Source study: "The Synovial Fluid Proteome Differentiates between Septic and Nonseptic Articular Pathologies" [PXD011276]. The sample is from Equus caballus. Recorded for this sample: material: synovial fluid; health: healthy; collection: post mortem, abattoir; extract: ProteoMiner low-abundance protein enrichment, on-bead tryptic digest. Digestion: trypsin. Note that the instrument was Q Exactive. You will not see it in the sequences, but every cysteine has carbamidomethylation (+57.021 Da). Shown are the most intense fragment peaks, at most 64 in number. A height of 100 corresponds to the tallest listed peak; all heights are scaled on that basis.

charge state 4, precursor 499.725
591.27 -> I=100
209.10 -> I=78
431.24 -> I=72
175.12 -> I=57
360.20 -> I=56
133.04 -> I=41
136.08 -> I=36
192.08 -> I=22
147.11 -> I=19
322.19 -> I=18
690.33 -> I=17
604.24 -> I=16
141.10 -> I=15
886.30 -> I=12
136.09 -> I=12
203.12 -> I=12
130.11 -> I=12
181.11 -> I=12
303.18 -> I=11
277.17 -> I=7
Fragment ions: {"Imm-C(cam)": 133.04, "y1": 175.12, "a2": 181.11, "b2": 209.10, "y2": 303.18, "b3": 322.19, "y3": 360.20, "y4": 431.24, "y5": 591.27, "b11²⁺": 604.24, "y6": 690.33}
Match: AHICSHEEDAGVVCAGQR [very high]
Mods: only the fixed ones; Chemical formula: C79H126N28O29S2; Theoretical neutral mass: 1994.8687 Da; Cleavages seen: 9 of 17; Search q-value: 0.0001; Protein: Soluble scavenger receptor cysteine-rich domain-containing protein SSC5D (SSC5D, A0A9L0TGE4); Residues: 106-123; Species: Equus caballus